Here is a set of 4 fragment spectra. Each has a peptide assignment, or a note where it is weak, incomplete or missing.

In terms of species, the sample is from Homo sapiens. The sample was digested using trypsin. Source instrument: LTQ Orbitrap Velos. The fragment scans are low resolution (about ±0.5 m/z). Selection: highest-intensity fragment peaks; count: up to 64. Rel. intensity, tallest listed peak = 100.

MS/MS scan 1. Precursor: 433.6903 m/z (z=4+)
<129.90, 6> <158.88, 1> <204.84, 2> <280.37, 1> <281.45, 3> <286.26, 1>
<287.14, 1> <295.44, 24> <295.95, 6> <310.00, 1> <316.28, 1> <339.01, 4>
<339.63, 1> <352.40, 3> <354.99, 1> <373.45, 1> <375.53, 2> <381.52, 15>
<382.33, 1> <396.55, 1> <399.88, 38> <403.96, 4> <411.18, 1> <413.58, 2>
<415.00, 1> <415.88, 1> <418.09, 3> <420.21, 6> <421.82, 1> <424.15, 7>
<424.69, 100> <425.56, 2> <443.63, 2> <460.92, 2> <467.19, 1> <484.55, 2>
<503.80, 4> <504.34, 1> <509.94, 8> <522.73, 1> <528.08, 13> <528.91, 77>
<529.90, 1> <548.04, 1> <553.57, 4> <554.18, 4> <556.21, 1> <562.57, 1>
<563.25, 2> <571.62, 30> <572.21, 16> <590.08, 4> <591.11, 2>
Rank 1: TCQAWSSM(+15.99)TPHSHSR
Posterior probability: 98%
Modified residues: oxidation on M8
Precursor mass error: +3.9 ppm
Observed mass: 1730.732 Da
Matched peaks:
<129.90, 6> [unassigned] <158.88, 1> [unassigned] <204.84, 2> [unassigned] <280.37, 1> [unassigned] <281.45, 3> [unassigned] <286.26, 1> [unassigned]
<287.14, 1> [unassigned] <295.44, 24> [unassigned] <295.95, 6> [unassigned] <310.00, 1> [unassigned] <316.28, 1> [unassigned] <339.01, 4> [unassigned]
<339.63, 1> [unassigned] <352.40, 3> [unassigned] <354.99, 1> [unassigned] <373.45, 1> [unassigned] <375.53, 2> [unassigned] <381.52, 15> [y10+++]
<382.33, 1> [unassigned] <396.55, 1> [unassigned] <399.88, 38> [unassigned] <403.96, 4> [unassigned] <411.18, 1> [unassigned] <413.58, 2> [unassigned]
<415.00, 1> [unassigned] <415.88, 1> [unassigned] <418.09, 3> [unassigned] <420.21, 6> [unassigned] <421.82, 1> [unassigned] <424.15, 7> [unassigned]
<424.69, 100> [unassigned] <425.56, 2> [unassigned] <443.63, 2> [unassigned] <460.92, 2> [unassigned] <467.19, 1> [unassigned] <484.55, 2> [unassigned]
<503.80, 4> [unassigned] <504.34, 1> [unassigned] <509.94, 8> [unassigned] <522.73, 1> [unassigned] <528.08, 13> [y9++] <528.91, 77> [unassigned]
<529.90, 1> [unassigned] <548.04, 1> [unassigned] <553.57, 4> [unassigned] <554.18, 4> [unassigned] <556.21, 1> [unassigned] <562.57, 1> [unassigned]
<563.25, 2> [unassigned] <571.62, 30> [y10++] <572.21, 16> [unassigned] <590.08, 4> [b5] <591.11, 2> [b5 13C]

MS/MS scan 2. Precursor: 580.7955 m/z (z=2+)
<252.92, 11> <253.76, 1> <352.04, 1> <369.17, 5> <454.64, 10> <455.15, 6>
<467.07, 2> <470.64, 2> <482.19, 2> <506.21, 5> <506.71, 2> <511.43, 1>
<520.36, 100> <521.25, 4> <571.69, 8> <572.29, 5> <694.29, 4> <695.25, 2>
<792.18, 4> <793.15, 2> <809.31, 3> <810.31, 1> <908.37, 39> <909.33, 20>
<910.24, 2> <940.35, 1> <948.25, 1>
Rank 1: LVRPEVDVMC
Posterior probability: 99%
Modified residues: none
Precursor mass error: +3.0 ppm
Observed mass: 1159.576 Da
Specificity: one end was not made by the enzyme
Matched peaks:
<252.92, 11> [y2] <253.76, 1> [unassigned] <352.04, 1> [unassigned] <369.17, 5> [b3] <454.64, 10> [b8++] <455.15, 6> [unassigned]
<467.07, 2> [y4] <470.64, 2> [unassigned] <482.19, 2> [unassigned] <506.21, 5> [unassigned] <506.71, 2> [unassigned] <511.43, 1> [unassigned]
<520.36, 100> [b9++] <521.25, 4> [unassigned] <571.69, 8> [prec-H2O++] <572.29, 5> [unassigned] <694.29, 4> [b6] <695.25, 2> [b6 13C]
<792.18, 4> [y7] <793.15, 2> [y7 13C] <809.31, 3> [b7] <810.31, 1> [b7 13C] <908.37, 39> [b8] <909.33, 20> [b8 13C]
<910.24, 2> [unassigned] <940.35, 1> [unassigned] <948.25, 1> [unassigned]

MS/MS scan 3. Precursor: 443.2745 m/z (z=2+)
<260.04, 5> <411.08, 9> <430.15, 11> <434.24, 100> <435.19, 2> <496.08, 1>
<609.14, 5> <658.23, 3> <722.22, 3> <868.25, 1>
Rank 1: QVDIGLIK
Posterior probability: 80%
Observed mass: 884.534 Da
Matched peaks:
<260.04, 5> [y2] <411.08, 9> [unassigned] <430.15, 11> [y4] <434.24, 100> [prec-H2O++] <435.19, 2> [unassigned] <496.08, 1> [b5-NH3]
<609.14, 5> [b6-NH3] <658.23, 3> [y6] <722.22, 3> [b7-NH3] <868.25, 1> [unassigned]

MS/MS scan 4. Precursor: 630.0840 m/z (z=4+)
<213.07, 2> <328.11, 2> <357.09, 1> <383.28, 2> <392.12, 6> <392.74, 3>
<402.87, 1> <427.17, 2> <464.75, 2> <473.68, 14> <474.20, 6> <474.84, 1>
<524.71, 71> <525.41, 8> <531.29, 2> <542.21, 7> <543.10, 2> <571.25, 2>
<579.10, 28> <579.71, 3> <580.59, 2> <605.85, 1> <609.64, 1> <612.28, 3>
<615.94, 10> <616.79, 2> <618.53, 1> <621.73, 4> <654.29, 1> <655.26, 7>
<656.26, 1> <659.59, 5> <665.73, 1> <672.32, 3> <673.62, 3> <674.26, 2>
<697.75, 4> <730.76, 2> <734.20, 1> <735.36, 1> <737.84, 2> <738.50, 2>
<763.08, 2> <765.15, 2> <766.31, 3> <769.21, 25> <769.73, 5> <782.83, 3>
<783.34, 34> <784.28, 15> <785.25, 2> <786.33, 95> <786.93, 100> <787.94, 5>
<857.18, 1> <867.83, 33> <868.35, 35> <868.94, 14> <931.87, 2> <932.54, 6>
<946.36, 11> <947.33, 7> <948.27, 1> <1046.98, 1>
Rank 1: not identified
Observed mass: 2516.307 Da